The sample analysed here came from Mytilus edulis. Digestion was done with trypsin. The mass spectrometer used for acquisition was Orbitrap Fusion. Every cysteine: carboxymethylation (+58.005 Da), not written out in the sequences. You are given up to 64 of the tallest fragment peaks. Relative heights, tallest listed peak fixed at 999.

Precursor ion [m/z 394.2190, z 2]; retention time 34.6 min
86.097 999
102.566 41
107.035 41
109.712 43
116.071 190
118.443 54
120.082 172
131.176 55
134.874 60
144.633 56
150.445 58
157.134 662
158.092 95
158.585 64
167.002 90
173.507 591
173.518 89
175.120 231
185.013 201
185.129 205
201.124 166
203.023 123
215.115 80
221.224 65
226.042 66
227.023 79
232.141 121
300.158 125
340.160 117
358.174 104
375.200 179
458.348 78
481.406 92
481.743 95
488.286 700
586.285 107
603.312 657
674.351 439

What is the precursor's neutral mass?
786.423 Da, calculated as (m/z − 1.00728) × 2.

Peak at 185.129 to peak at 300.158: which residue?
Measured gap 115.029 versus residue mass 115.027: a match to aspartate (D).

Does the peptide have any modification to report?
The answer is yes: methylation on E5.

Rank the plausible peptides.
LADLE(me)GR
Match confidence: 0.90

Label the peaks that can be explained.
mz,ion
86.10,immonium L/I
157.13,a2
158.09,y1-NH3
175.12,y1
185.13,b2
215.12,y2-NH3
232.14,y2
300.16,b3
358.17,y3-NH3
375.20,y3
488.29,y4
586.29,y5-NH3
603.31,y5
674.35,y6

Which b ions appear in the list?
b2 and b3.

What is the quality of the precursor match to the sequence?
Referenced to the computed m/z of 394.2191, the error is -0.2 ppm.

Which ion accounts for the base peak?
At m/z 86.097 the ion is immonium L/I, which denotes the immonium ion of leucine or isoleucine.